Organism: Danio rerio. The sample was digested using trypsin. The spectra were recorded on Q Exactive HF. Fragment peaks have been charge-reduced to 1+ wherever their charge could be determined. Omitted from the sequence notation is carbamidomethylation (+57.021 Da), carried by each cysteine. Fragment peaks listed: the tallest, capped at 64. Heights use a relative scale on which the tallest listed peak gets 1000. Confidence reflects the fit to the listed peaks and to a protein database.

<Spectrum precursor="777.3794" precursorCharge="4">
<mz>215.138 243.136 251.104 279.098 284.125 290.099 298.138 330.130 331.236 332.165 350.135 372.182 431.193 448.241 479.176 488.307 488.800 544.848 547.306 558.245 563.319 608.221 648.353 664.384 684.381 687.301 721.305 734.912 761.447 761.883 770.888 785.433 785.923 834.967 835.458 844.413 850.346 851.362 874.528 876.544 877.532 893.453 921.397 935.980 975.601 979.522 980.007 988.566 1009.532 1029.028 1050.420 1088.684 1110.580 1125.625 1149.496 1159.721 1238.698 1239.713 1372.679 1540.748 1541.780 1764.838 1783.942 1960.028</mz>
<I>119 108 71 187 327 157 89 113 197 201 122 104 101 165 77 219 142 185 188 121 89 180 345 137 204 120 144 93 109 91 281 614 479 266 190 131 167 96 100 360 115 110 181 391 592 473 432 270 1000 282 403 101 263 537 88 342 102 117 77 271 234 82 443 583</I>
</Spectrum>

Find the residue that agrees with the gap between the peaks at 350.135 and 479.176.
The gap equals 129.041 and corresponds to glutamate (E), which has a residue mass of 129.043.

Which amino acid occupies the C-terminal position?
Lysine, written K.

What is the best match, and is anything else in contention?
YDAEEIEAEVSSDVTTEIHNIITTDAIK (confident, 99%)

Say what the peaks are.
331.236 y3, 547.306 y5, 648.353 y6, 761.447 y7, 874.528 y8, 988.566 y9, 1125.625 y10, 563.319 y10++, 1238.698 y11, 684.381 y12++, 734.912 y13++, 785.433 y14++, 834.967 y15++, 1783.942 y16, 935.980 y17++, 979.522 y18++, 1029.028 y19++, 279.098 b2, 350.135 b3, 479.176 b4, 608.221 b5, 721.305 b6, 850.346 b7, 921.397 b8, 1050.420 b9, 1149.496 b10, 251.104 a2, 215.138 int IT, 243.136 int EI, 290.099 int SSD, 330.130 int AEE